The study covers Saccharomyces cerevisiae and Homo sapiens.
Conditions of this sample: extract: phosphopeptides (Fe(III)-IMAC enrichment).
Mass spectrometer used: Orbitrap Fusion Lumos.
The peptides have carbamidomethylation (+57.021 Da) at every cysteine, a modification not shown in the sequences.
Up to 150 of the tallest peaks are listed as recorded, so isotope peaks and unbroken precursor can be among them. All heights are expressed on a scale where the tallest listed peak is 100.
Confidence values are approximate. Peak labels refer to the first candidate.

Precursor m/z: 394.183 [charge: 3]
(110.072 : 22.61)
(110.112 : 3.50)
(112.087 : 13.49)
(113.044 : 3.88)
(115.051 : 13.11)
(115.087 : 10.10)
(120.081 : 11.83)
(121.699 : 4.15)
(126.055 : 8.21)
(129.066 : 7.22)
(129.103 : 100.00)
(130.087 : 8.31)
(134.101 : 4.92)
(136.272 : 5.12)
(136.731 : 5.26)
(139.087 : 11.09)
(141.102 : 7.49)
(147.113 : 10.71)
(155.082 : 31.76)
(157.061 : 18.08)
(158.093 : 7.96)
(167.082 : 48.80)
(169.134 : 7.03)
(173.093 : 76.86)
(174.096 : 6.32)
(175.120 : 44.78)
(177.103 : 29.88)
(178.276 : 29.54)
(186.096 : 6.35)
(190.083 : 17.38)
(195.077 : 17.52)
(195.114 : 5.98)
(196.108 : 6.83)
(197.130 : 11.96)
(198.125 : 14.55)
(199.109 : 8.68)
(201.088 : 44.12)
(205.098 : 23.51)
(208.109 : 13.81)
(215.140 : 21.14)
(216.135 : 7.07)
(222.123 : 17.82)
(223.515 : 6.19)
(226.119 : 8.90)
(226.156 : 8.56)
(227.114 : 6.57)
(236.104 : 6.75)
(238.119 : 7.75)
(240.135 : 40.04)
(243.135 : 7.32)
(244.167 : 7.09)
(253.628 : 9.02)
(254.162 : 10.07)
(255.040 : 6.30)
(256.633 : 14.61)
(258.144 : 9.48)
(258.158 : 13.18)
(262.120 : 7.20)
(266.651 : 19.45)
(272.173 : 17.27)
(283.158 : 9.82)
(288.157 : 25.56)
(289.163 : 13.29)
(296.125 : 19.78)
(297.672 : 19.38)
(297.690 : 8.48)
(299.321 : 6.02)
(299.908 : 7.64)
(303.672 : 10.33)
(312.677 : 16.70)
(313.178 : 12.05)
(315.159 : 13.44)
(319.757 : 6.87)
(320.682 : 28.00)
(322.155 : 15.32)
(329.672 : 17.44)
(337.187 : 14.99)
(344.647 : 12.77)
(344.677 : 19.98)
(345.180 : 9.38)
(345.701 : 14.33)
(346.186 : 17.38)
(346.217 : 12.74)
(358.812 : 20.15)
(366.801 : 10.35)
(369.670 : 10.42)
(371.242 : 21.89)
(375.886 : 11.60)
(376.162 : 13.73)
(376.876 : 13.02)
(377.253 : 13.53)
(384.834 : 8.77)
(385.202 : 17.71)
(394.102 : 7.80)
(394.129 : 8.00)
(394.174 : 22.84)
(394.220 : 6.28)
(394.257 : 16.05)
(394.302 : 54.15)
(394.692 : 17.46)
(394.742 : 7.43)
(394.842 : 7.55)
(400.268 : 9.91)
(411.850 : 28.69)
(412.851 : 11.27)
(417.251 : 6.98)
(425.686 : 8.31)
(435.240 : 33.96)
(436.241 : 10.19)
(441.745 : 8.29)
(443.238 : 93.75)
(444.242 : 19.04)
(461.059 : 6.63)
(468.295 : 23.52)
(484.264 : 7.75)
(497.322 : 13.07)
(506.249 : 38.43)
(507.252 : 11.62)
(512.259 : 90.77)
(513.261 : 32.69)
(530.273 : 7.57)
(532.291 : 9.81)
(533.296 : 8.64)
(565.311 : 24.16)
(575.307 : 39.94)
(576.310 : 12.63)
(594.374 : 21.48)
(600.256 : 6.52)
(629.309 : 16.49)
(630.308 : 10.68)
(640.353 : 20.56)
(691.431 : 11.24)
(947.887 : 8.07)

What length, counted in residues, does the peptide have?
The peptide is 11 residues long.

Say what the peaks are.
| m/z | ion |
|---|---|
| 112.09 | immonium R-NH3 |
| 158.09 | y1-NH3 |
| 173.09 | a2 |
| 174.10 | a2 isotope |
| 175.12 | y1 |
| 201.09 | b2 |
| 222.12 | y5++ |
| 256.63 | y6-H3PO4++ |
| 320.68 | y7-H3PO4++ |
| 346.19 | y4 |
| 385.20 | y8-H3PO4++ |
| 441.75 | y9-H3PO4++ |
| 443.24 | y5 |
| 444.24 | y5 isotope |
| 512.26 | y6-H3PO4 |
| 513.26 | y6-H3PO4 isotope |

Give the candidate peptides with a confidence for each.
AEIEKS(ph)PGGGR
Confidence: confident, 99%

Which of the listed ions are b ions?
b2.